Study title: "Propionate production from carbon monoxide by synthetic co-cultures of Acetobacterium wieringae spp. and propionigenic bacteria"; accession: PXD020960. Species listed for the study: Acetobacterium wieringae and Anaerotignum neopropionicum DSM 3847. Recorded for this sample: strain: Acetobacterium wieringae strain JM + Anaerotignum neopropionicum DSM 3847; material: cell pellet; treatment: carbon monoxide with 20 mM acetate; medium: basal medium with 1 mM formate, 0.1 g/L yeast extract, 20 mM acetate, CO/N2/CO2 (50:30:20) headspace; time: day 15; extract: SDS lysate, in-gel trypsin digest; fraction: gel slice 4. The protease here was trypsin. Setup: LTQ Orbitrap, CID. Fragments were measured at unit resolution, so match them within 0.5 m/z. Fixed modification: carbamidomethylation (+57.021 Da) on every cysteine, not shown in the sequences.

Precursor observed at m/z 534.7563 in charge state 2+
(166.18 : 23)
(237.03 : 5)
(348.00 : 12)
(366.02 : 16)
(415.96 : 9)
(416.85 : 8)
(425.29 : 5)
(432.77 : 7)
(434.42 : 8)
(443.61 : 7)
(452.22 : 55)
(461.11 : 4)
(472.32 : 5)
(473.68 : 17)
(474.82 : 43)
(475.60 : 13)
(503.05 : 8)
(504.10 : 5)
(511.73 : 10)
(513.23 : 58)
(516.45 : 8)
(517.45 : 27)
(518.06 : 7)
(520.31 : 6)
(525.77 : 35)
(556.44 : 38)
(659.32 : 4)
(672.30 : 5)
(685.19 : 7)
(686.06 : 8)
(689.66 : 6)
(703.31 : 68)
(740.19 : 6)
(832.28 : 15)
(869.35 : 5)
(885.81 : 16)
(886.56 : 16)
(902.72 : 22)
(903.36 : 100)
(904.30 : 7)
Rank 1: TLNNLM[Oxidation]EAF
Estimated confidence: 99%
Other contenders: -
Modifications: oxidation on M6
Formula: C46H73N11O16S
Calculated mass: 1067.4957 Da
Matched intensity: 57%
Bonds covered: 5 of 8
Observed mass: 1067.498 Da
Assigned peaks:
166.18 y1
237.03 y2
366.02 y3
513.23 y4
740.19 y6
556.44 b5
703.31 b6
832.28 b7
903.36 b8
348.00 y3-H2O
425.29 b4-H2O
685.19 b6-H2O
886.56 b8-NH3
525.77 precursor-H2O^2
904.30 b8 M+1